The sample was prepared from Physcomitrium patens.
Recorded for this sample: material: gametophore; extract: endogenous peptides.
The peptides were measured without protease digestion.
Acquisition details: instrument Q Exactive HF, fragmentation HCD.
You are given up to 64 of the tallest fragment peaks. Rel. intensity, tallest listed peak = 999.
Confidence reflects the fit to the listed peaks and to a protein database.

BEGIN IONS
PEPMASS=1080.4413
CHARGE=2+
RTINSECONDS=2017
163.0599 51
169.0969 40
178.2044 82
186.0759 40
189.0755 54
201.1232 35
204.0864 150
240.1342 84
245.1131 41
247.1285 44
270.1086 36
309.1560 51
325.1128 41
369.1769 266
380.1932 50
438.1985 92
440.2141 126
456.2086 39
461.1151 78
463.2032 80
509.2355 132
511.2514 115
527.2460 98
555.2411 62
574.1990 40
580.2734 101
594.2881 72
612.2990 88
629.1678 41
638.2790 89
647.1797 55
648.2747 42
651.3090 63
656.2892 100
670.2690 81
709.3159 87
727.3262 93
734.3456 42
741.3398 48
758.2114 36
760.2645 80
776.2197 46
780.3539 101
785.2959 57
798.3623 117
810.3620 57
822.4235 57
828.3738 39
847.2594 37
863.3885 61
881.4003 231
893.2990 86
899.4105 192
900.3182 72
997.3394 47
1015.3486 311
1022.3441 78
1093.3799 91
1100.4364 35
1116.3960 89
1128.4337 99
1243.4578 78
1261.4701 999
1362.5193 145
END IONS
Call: ESAPAAEAATPAAEGEDDDDLD (high)
Mods: none
Chemical formula: C86H130N22O43
Calculated mass: 2158.8662 Da
Bonds covered: 10 of 21
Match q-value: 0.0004
Species: Physcomitrium patens
What each peak is: 247.13: y2 +LD | 893.30: y8 | 1022.34: y9 +E | 1093.38: y10 +A | 1261.47: y12 +PA | 1362.52: y13 +T | 456.21: b5 | 527.25: b6 +A | 656.29: b7 +E | 727.33: b8 +A | 798.36: b9 +A | 899.41: b10 +T | 574.20: y5-H2O | 1243.46: y12-H2O | 270.11: b3-H2O | 438.20: b5-H2O | 509.24: b6-H2O | 638.28: b7-H2O | 709.32: b8-H2O | 780.35: b9-H2O | 881.40: b10-H2O | 169.10: internal AP | 240.13: internal APA | 369.18: internal PAAE | 440.21: internal PAAEA | 461.12: internal DDDD | 511.25: internal PAAEAA | 555.24: internal PAAEGE